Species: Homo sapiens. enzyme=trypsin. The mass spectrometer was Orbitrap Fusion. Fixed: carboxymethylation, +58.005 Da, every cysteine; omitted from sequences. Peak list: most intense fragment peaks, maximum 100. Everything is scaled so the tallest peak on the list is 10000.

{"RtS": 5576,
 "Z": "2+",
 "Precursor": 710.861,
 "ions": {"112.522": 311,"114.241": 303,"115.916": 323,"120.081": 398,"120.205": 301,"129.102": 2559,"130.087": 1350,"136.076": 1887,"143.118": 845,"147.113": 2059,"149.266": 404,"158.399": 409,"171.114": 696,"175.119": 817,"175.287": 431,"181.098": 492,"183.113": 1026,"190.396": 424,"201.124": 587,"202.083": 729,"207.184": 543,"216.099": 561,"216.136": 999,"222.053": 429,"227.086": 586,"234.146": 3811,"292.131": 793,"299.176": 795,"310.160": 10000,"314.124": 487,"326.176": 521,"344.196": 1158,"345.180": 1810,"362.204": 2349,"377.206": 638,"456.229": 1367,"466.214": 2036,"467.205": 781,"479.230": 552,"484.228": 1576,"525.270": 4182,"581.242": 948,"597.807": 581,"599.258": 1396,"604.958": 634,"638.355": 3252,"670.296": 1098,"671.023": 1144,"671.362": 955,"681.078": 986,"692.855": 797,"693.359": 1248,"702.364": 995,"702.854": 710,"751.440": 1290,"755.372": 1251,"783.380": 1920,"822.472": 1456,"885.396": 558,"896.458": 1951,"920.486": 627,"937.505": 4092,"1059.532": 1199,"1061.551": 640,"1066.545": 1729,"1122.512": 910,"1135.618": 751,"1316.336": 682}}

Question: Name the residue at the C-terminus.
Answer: K, lysine.

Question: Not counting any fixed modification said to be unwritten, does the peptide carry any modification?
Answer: Yes, namely biotinylation on K1.

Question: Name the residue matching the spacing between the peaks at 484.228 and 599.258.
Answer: Gap of 115.030 observed, consistent with residue mass 115.027 for aspartate (D).

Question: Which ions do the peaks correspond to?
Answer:
| m/z | ion |
|---|---|
| 147.113 | y1 +K |
| 234.146 | y2 +S |
| 362.204 | y3 +Q |
| 525.270 | y4 +Y |
| 638.355 | y5 +L |
| 751.440 | y6 +L |
| 822.472 | y7 +A |
| 937.505 | y8 +D |
| 1066.545 | y9 +E |
| 484.228 | b2 +K(+226.08)E |
| 599.258 | b3 +D |
| 670.296 | b4 +A |
| 783.380 | b5 +L |
| 896.458 | b6 +L |
| 1059.532 | b7 +Y |
| 129.102 | y1-18 |
| 130.087 | y1-17 |
| 216.136 | y2-18 |
| 344.196 | y3-18 |
| 345.180 | y3-17 |
| 920.486 | y8-17 |
| 466.214 | b2-18 |
| 467.205 | b2-17 |
| 581.242 | b3-18 |
| 456.229 | a2 |
| 702.364 | precursor-17^2 |
| 216.099 | QS internal |
| 292.131 | YQ internal |
| 136.076 | imm. Y |

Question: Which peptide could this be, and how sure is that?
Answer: K(+226.08)EDALLYQSK (prob. 90%)

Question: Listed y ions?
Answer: y1, y2, y3, y4, y5, y6, y7, y8 and y9.

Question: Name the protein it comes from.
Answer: Emerin (EMD, P50402), residues 79 to 88.

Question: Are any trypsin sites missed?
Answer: No.

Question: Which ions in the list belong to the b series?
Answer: b2, b3, b4, b5, b6 and b7.